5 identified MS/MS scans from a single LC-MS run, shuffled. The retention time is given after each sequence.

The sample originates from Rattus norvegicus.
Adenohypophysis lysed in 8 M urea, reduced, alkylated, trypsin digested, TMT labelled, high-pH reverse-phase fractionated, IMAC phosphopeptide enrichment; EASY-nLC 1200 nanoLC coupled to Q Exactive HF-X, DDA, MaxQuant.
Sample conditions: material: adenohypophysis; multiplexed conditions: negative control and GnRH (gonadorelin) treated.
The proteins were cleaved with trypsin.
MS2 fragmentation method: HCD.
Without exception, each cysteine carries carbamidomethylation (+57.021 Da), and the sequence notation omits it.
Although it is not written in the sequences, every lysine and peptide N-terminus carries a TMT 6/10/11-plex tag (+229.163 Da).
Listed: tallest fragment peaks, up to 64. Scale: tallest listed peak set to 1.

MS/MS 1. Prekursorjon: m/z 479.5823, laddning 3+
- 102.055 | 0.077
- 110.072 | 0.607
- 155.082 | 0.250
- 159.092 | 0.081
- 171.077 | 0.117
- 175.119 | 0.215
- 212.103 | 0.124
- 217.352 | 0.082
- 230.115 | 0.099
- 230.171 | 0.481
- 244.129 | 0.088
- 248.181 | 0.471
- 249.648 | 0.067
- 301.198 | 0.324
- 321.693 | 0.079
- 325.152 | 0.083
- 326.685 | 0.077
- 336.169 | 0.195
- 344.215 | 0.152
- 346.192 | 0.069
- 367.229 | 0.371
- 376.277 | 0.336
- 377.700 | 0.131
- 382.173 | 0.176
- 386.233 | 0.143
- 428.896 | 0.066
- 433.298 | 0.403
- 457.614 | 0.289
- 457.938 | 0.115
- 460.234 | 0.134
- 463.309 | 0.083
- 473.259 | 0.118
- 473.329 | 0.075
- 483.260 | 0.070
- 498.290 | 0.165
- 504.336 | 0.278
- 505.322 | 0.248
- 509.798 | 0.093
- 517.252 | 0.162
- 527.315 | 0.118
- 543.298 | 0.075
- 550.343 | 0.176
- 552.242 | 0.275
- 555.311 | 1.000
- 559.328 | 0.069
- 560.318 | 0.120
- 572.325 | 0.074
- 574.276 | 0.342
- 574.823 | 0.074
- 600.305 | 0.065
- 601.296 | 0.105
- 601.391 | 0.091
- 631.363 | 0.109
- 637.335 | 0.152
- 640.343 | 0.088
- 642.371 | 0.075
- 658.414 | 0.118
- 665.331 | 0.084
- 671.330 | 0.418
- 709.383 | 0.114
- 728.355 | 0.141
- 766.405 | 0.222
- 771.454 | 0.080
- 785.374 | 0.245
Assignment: GGPGGPGGPGGPMGR
Probability: 0.99
Not ruled out: none in contention
Ions assigned:
- 102.055 | 0.077 [none]
- 110.072 | 0.607 [none]
- 155.082 | 0.250 [none]
- 159.092 | 0.081 [none]
- 171.077 | 0.117 [none]
- 175.119 | 0.215 [y1]
- 212.103 | 0.124 [GPG internal]
- 217.352 | 0.082 [none]
- 230.115 | 0.099 [none]
- 230.171 | 0.481 [whole tag]
- 244.129 | 0.088 [none]
- 248.181 | 0.471 [none]
- 249.648 | 0.067 [none]
- 301.198 | 0.324 [none]
- 321.693 | 0.079 [none]
- 325.152 | 0.083 [none]
- 326.685 | 0.077 [none]
- 336.169 | 0.195 [y7²⁺]
- 344.215 | 0.152 [b2]
- 346.192 | 0.069 [none]
- 367.229 | 0.371 [none]
- 376.277 | 0.336 [none]
- 377.700 | 0.131 [none]
- 382.173 | 0.176 [none]
- 386.233 | 0.143 [none]
- 428.896 | 0.066 [none]
- 433.298 | 0.403 [none]
- 457.614 | 0.289 [none]
- 457.938 | 0.115 [none]
- 460.234 | 0.134 [y4]
- 463.309 | 0.083 [none]
- 473.259 | 0.118 [none]
- 473.329 | 0.075 [none]
- 483.260 | 0.070 [none]
- 498.290 | 0.165 [b4]
- 504.336 | 0.278 [none]
- 505.322 | 0.248 [none]
- 509.798 | 0.093 [none]
- 517.252 | 0.162 [y5]
- 527.315 | 0.118 [a5]
- 543.298 | 0.075 [none]
- 550.343 | 0.176 [none]
- 552.242 | 0.275 [none]
- 555.311 | 1.000 [b5]
- 559.328 | 0.069 [none]
- 560.318 | 0.120 [none]
- 572.325 | 0.074 [none]
- 574.276 | 0.342 [y6]
- 574.823 | 0.074 [none]
- 600.305 | 0.065 [none]
- 601.296 | 0.105 [none]
- 601.391 | 0.091 [none]
- 631.363 | 0.109 [none]
- 637.335 | 0.152 [none]
- 640.343 | 0.088 [none]
- 642.371 | 0.075 [none]
- 658.414 | 0.118 [none]
- 665.331 | 0.084 [none]
- 671.330 | 0.418 [y7]
- 709.383 | 0.114 [b7]
- 728.355 | 0.141 [y8]
- 766.405 | 0.222 [b8]
- 771.454 | 0.080 [none]
- 785.374 | 0.245 [y9]
Elution time: 18.2 minutes

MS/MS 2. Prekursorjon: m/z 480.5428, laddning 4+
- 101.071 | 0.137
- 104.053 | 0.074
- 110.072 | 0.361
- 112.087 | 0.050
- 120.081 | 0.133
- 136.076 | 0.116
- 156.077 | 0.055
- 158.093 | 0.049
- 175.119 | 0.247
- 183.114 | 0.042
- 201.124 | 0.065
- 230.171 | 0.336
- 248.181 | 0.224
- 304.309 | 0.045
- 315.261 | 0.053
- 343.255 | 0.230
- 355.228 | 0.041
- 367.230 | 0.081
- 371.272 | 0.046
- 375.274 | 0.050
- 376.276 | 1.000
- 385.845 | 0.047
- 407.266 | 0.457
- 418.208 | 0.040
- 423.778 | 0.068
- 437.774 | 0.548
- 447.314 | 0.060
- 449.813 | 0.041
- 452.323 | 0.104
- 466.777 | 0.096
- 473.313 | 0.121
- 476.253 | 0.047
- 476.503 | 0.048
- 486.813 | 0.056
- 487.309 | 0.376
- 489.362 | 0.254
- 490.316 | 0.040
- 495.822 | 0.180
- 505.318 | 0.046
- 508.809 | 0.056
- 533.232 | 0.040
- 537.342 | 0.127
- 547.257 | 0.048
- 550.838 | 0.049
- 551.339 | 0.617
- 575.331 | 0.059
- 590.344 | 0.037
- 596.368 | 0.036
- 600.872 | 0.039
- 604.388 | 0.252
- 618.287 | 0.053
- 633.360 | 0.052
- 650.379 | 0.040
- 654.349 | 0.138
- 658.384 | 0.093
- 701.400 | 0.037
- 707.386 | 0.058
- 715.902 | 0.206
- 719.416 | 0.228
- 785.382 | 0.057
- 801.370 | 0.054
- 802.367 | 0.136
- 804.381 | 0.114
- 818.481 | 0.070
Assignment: KGTEVQVDDIK
Probability: 0.99
Not ruled out: none in contention
Ions assigned:
- 101.071 | 0.137 [imm. Q]
- 104.053 | 0.074 [none]
- 110.072 | 0.361 [none]
- 112.087 | 0.050 [none]
- 120.081 | 0.133 [none]
- 136.076 | 0.116 [none]
- 156.077 | 0.055 [none]
- 158.093 | 0.049 [none]
- 175.119 | 0.247 [none]
- 183.114 | 0.042 [none]
- 201.124 | 0.065 [none]
- 230.171 | 0.336 [whole tag]
- 248.181 | 0.224 [none]
- 304.309 | 0.045 [none]
- 315.261 | 0.053 [none]
- 343.255 | 0.230 [none]
- 355.228 | 0.041 [none]
- 367.230 | 0.081 [none]
- 371.272 | 0.046 [none]
- 375.274 | 0.050 [none]
- 376.276 | 1.000 [y1]
- 385.845 | 0.047 [none]
- 407.266 | 0.457 [none]
- 418.208 | 0.040 [none]
- 423.778 | 0.068 [none]
- 437.774 | 0.548 [b4²⁺]
- 447.314 | 0.060 [none]
- 449.813 | 0.041 [none]
- 452.323 | 0.104 [none]
- 466.777 | 0.096 [none]
- 473.313 | 0.121 [none]
- 476.253 | 0.047 [none]
- 476.503 | 0.048 [none]
- 486.813 | 0.056 [none]
- 487.309 | 0.376 [b5²⁺]
- 489.362 | 0.254 [y2]
- 490.316 | 0.040 [none]
- 495.822 | 0.180 [none]
- 505.318 | 0.046 [none]
- 508.809 | 0.056 [none]
- 533.232 | 0.040 [none]
- 537.342 | 0.127 [none]
- 547.257 | 0.048 [none]
- 550.838 | 0.049 [none]
- 551.339 | 0.617 [b6²⁺]
- 575.331 | 0.059 [none]
- 590.344 | 0.037 [none]
- 596.368 | 0.036 [none]
- 600.872 | 0.039 [b7²⁺]
- 604.388 | 0.252 [y3]
- 618.287 | 0.053 [none]
- 633.360 | 0.052 [none]
- 650.379 | 0.040 [none]
- 654.349 | 0.138 [none]
- 658.384 | 0.093 [b8²⁺]
- 701.400 | 0.037 [y4-H2O]
- 707.386 | 0.058 [b9-NH3²⁺]
- 715.902 | 0.206 [b9²⁺]
- 719.416 | 0.228 [y4]
- 785.382 | 0.057 [none]
- 801.370 | 0.054 [none]
- 802.367 | 0.136 [none]
- 804.381 | 0.114 [none]
- 818.481 | 0.070 [y5]
Elution time: 29.9 minutes

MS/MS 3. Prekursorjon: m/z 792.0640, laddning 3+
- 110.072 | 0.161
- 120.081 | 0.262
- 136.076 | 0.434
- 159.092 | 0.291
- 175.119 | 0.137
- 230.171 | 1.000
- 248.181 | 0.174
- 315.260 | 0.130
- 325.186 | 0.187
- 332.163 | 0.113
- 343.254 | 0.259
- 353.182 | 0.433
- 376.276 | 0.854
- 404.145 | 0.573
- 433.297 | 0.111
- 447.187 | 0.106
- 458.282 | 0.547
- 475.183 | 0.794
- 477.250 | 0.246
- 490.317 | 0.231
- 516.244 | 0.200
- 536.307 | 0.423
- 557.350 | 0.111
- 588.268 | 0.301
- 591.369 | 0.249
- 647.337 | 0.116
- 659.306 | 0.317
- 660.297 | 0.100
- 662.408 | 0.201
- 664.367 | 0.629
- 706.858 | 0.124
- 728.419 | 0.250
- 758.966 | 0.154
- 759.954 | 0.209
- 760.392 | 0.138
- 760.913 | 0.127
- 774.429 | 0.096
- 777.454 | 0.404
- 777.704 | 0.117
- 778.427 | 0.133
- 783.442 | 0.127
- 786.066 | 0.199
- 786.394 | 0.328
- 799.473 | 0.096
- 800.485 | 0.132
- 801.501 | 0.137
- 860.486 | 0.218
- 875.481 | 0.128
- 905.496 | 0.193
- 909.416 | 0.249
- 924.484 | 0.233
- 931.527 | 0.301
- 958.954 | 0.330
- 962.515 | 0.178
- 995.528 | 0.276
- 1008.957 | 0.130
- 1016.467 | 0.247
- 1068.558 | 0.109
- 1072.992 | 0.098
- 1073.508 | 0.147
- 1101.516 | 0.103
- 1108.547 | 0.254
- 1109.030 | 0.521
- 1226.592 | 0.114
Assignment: LDVGNFSWGSECCTRK
Probability: 0.99
Not ruled out: none in contention
Ions assigned:
- 110.072 | 0.161 [none]
- 120.081 | 0.262 [imm. F]
- 136.076 | 0.434 [none]
- 159.092 | 0.291 [imm. W]
- 175.119 | 0.137 [none]
- 230.171 | 1.000 [whole tag]
- 248.181 | 0.174 [none]
- 315.260 | 0.130 [a1]
- 325.186 | 0.187 [none]
- 332.163 | 0.113 [none]
- 343.254 | 0.259 [b1]
- 353.182 | 0.433 [none]
- 376.276 | 0.854 [y1]
- 404.145 | 0.573 [none]
- 433.297 | 0.111 [none]
- 447.187 | 0.106 [none]
- 458.282 | 0.547 [b2]
- 475.183 | 0.794 [none]
- 477.250 | 0.246 [y5²⁺]
- 490.317 | 0.231 [none]
- 516.244 | 0.200 [none]
- 536.307 | 0.423 [none]
- 557.350 | 0.111 [b3]
- 588.268 | 0.301 [none]
- 591.369 | 0.249 [none]
- 647.337 | 0.116 [none]
- 659.306 | 0.317 [none]
- 660.297 | 0.100 [none]
- 662.408 | 0.201 [none]
- 664.367 | 0.629 [none]
- 706.858 | 0.124 [none]
- 728.419 | 0.250 [b5]
- 758.966 | 0.154 [none]
- 759.954 | 0.209 [none]
- 760.392 | 0.138 [none]
- 760.913 | 0.127 [none]
- 774.429 | 0.096 [none]
- 777.454 | 0.404 [none]
- 777.704 | 0.117 [none]
- 778.427 | 0.133 [none]
- 783.442 | 0.127 [none]
- 786.066 | 0.199 [precursor-H2O³⁺]
- 786.394 | 0.328 [precursor-NH3³⁺]
- 799.473 | 0.096 [none]
- 800.485 | 0.132 [none]
- 801.501 | 0.137 [none]
- 860.486 | 0.218 [none]
- 875.481 | 0.128 [b6]
- 905.496 | 0.193 [none]
- 909.416 | 0.249 [y13²⁺]
- 924.484 | 0.233 [none]
- 931.527 | 0.301 [none]
- 958.954 | 0.330 [y14²⁺]
- 962.515 | 0.178 [b7]
- 995.528 | 0.276 [none]
- 1008.957 | 0.130 [none]
- 1016.467 | 0.247 [y15²⁺]
- 1068.558 | 0.109 [none]
- 1072.992 | 0.098 [none]
- 1073.508 | 0.147 [none]
- 1101.516 | 0.103 [none]
- 1108.547 | 0.254 [none]
- 1109.030 | 0.521 [none]
- 1226.592 | 0.114 [y8]
Elution time: 43.2 minutes

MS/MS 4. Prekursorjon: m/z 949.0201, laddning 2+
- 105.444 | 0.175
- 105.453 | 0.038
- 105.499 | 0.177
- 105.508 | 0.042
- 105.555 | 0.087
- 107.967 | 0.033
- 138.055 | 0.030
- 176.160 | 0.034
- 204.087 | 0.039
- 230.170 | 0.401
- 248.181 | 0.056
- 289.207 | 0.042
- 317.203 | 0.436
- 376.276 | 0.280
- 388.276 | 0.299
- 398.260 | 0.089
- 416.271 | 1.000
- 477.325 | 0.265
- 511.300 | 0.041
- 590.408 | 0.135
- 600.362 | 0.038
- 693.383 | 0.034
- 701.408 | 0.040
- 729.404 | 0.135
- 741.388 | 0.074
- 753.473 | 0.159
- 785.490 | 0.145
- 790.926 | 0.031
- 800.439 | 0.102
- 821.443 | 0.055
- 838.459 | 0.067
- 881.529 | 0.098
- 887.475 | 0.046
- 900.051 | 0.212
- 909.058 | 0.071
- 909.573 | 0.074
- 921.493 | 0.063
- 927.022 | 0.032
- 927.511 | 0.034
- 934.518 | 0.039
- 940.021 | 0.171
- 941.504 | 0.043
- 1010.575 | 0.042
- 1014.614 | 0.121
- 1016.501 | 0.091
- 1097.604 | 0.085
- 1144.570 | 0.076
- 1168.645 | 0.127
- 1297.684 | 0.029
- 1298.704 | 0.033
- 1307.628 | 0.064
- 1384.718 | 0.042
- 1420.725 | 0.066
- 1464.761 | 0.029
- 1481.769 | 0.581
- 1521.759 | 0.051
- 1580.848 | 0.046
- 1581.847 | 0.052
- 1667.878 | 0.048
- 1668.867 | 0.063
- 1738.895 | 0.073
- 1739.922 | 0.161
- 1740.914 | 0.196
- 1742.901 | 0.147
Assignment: SVPSEASEQYLTK
Probability: 0.99
Not ruled out: none in contention
Ions assigned:
- 105.444 | 0.175 [none]
- 105.453 | 0.038 [none]
- 105.499 | 0.177 [none]
- 105.508 | 0.042 [none]
- 105.555 | 0.087 [none]
- 107.967 | 0.033 [none]
- 138.055 | 0.030 [none]
- 176.160 | 0.034 [none]
- 204.087 | 0.039 [none]
- 230.170 | 0.401 [whole tag]
- 248.181 | 0.056 [none]
- 289.207 | 0.042 [a1]
- 317.203 | 0.436 [b1]
- 376.276 | 0.280 [y1]
- 388.276 | 0.299 [a2]
- 398.260 | 0.089 [b2-H2O]
- 416.271 | 1.000 [b2]
- 477.325 | 0.265 [y2]
- 511.300 | 0.041 [none]
- 590.408 | 0.135 [y3]
- 600.362 | 0.038 [b4]
- 693.383 | 0.034 [none]
- 701.408 | 0.040 [a5]
- 729.404 | 0.135 [b5]
- 741.388 | 0.074 [y11²⁺]
- 753.473 | 0.159 [y4]
- 785.490 | 0.145 [none]
- 790.926 | 0.031 [y12²⁺]
- 800.439 | 0.102 [b6]
- 821.443 | 0.055 [none]
- 838.459 | 0.067 [none]
- 881.529 | 0.098 [y5]
- 887.475 | 0.046 [b7]
- 900.051 | 0.212 [none]
- 909.058 | 0.071 [none]
- 909.573 | 0.074 [none]
- 921.493 | 0.063 [none]
- 927.022 | 0.032 [none]
- 927.511 | 0.034 [none]
- 934.518 | 0.039 [none]
- 940.021 | 0.171 [precursor-H2O²⁺]
- 941.504 | 0.043 [none]
- 1010.575 | 0.042 [y6]
- 1014.614 | 0.121 [none]
- 1016.501 | 0.091 [b8]
- 1097.604 | 0.085 [y7]
- 1144.570 | 0.076 [b9]
- 1168.645 | 0.127 [y8]
- 1297.684 | 0.029 [y9]
- 1298.704 | 0.033 [none]
- 1307.628 | 0.064 [b10]
- 1384.718 | 0.042 [y10]
- 1420.725 | 0.066 [b11]
- 1464.761 | 0.029 [none]
- 1481.769 | 0.581 [y11]
- 1521.759 | 0.051 [b12]
- 1580.848 | 0.046 [y12]
- 1581.847 | 0.052 [y12 M+1]
- 1667.878 | 0.048 [none]
- 1668.867 | 0.063 [none]
- 1738.895 | 0.073 [none]
- 1739.922 | 0.161 [none]
- 1740.914 | 0.196 [none]
- 1742.901 | 0.147 [none]
Elution time: 34.2 minutes

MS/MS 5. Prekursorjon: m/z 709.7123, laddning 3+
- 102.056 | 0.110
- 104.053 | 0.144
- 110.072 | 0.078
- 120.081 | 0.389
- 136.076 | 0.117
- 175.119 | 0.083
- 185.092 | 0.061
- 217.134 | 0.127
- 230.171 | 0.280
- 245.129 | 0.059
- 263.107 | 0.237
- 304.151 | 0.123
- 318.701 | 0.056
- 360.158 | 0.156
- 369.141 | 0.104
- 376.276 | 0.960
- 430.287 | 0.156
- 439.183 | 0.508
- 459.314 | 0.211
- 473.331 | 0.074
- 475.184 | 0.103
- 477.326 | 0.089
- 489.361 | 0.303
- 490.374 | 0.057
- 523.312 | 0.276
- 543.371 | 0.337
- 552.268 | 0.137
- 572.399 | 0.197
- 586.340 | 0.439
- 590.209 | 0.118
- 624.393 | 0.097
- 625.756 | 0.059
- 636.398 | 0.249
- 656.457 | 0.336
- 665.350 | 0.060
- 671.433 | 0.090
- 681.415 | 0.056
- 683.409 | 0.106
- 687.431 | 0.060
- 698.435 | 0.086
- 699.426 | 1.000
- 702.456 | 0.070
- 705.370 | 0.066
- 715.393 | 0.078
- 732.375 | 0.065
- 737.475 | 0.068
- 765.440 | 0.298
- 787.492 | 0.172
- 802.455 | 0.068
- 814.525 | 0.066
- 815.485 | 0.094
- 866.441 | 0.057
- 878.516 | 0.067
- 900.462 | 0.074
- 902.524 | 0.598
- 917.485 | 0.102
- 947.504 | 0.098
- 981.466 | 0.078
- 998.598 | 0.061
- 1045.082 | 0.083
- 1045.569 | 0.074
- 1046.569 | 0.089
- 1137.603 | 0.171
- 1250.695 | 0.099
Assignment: TVILMDPFDDDLM(+15.99)K
Probability: 0.99
Not ruled out: none in contention
Ions assigned:
- 102.056 | 0.110 [none]
- 104.053 | 0.144 [imm. M]
- 110.072 | 0.078 [none]
- 120.081 | 0.389 [imm. F]
- 136.076 | 0.117 [none]
- 175.119 | 0.083 [none]
- 185.092 | 0.061 [none]
- 217.134 | 0.127 [none]
- 230.171 | 0.280 [whole tag]
- 245.129 | 0.059 [none]
- 263.107 | 0.237 [none]
- 304.151 | 0.123 [none]
- 318.701 | 0.056 [y3²⁺]
- 360.158 | 0.156 [LMD internal]
- 369.141 | 0.104 [none]
- 376.276 | 0.960 [y1]
- 430.287 | 0.156 [b2]
- 439.183 | 0.508 [none]
- 459.314 | 0.211 [y2-CH4SO]
- 473.331 | 0.074 [none]
- 475.184 | 0.103 [DPFD internal]
- 477.326 | 0.089 [none]
- 489.361 | 0.303 [none]
- 490.374 | 0.057 [none]
- 523.312 | 0.276 [y2]
- 543.371 | 0.337 [b3]
- 552.268 | 0.137 [none]
- 572.399 | 0.197 [y3-CH4SO]
- 586.340 | 0.439 [none]
- 590.209 | 0.118 [PFDDD internal]
- 624.393 | 0.097 [none]
- 625.756 | 0.059 [none]
- 636.398 | 0.249 [y3]
- 656.457 | 0.336 [b4]
- 665.350 | 0.060 [none]
- 671.433 | 0.090 [none]
- 681.415 | 0.056 [none]
- 683.409 | 0.106 [none]
- 687.431 | 0.060 [none]
- 698.435 | 0.086 [none]
- 699.426 | 1.000 [none]
- 702.456 | 0.070 [none]
- 705.370 | 0.066 [none]
- 715.393 | 0.078 [none]
- 732.375 | 0.065 [none]
- 737.475 | 0.068 [none]
- 765.440 | 0.298 [none]
- 787.492 | 0.172 [b5]
- 802.455 | 0.068 [y5-CH4SO]
- 814.525 | 0.066 [none]
- 815.485 | 0.094 [none]
- 866.441 | 0.057 [none]
- 878.516 | 0.067 [none]
- 900.462 | 0.074 [none]
- 902.524 | 0.598 [b6]
- 917.485 | 0.102 [y6-CH4SO]
- 947.504 | 0.098 [none]
- 981.466 | 0.078 [none]
- 998.598 | 0.061 [none]
- 1045.082 | 0.083 [none]
- 1045.569 | 0.074 [none]
- 1046.569 | 0.089 [none]
- 1137.603 | 0.171 [none]
- 1250.695 | 0.099 [none]
Elution time: 51.6 minutes